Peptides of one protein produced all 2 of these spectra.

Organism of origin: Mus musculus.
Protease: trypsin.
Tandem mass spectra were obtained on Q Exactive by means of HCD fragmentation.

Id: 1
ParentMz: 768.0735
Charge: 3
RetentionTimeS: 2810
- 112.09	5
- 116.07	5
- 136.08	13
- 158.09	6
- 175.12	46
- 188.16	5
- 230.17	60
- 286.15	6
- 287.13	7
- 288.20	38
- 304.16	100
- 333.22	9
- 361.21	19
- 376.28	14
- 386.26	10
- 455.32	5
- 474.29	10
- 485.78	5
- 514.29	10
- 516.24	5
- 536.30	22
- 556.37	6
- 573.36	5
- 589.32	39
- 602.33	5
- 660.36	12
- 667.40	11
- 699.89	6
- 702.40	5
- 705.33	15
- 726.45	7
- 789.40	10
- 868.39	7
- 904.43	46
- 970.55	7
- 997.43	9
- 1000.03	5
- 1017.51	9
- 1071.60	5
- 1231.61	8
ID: [TMT6plex]-MLDAEDIVN[Deamidated]TPK[TMT6plex]PDER
Match probability: 0.99
Fragment annotation: 112.09 [immonium R-NH3], 158.09 [y1-NH3], 175.12 [y1], 230.17 [whole tag], 286.15 [y2-H2O], 287.13 [y2-NH3], 304.16 [y2], 333.22 [a1], 361.21 [b1], 455.32 [int. PK[TMT6plex]], 474.29 [b2], 485.78 [y6^2], 516.24 [y4], 536.30 [y7^2], 556.37 [int. TPK[TMT6plex]], 589.32 [b3], 660.36 [b4], 667.40 [int. PK[TMT6plex]PD], 699.89 [y10^2], 789.40 [b5], 904.43 [b6], 970.55 [y6], 1000.03 [b14^2], 1017.51 [b7], 1071.60 [y7], 1231.61 [b9]

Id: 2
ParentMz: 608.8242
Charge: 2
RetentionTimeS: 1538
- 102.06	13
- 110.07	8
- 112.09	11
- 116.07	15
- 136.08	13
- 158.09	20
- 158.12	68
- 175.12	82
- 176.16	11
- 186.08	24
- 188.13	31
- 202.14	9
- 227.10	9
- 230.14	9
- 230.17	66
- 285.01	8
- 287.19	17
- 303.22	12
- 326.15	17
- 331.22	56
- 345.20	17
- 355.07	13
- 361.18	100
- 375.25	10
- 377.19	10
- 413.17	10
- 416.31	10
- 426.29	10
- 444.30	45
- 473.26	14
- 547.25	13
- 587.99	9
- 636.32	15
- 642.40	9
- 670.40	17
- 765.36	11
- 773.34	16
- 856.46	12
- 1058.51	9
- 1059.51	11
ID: [TMT6plex]-TLPEADGER
Match probability: 0.98
Fragment annotation: 102.06 [immonium E], 112.09 [immonium R-NH3], 158.09 [y1-NH3], 175.12 [y1], 227.10 [int. PE], 230.17 [whole tag], 303.22 [a1], 331.22 [b1], 361.18 [y3], 413.17 [int. PEAD], 416.31 [a2], 426.29 [b2-H2O], 444.30 [b2], 547.25 [y5], 642.40 [a4], 670.40 [b4], 773.34 [y7], 856.46 [b6]

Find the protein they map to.
Alpha-actinin-2 (Actn2, Q9JI91).

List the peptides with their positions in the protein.
MLDAEDIVNTPKPDER (228-243), TLPEADGER (564-572).

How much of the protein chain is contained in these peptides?
The covered part amounts to 25 of 894 residues (3%).